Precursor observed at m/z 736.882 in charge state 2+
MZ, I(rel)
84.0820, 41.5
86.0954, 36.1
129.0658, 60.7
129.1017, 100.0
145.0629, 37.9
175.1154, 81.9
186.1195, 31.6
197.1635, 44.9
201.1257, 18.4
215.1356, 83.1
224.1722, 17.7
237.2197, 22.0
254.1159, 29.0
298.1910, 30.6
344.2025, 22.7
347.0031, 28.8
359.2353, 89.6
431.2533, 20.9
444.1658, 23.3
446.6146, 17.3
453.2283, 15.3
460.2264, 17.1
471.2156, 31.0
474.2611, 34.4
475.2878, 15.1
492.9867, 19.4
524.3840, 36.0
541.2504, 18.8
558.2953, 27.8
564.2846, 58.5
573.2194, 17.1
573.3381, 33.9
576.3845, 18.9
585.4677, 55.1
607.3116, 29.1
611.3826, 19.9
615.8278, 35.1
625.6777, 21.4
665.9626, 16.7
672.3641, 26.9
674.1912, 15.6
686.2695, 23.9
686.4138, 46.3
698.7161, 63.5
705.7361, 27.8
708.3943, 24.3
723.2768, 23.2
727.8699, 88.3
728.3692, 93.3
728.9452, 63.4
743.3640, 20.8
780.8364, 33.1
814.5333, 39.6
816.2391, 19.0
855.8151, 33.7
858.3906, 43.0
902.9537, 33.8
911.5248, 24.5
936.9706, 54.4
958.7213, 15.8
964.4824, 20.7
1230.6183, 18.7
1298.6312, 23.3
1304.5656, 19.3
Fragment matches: no assignments
Best hit: none found
Observed mass: 1471.749 Da

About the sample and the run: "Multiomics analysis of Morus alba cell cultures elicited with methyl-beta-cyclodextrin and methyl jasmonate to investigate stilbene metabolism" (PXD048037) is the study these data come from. Organism: Morus alba. Recorded for this sample: material: suspension culture cells; extract: total protein, phenol extraction, tryptic digest; time: 24 h. Proteins were proteolysed with trypsin. The instrument was 6550 iFunnel Q-TOF LC/MS, and the fragmentation method was CID.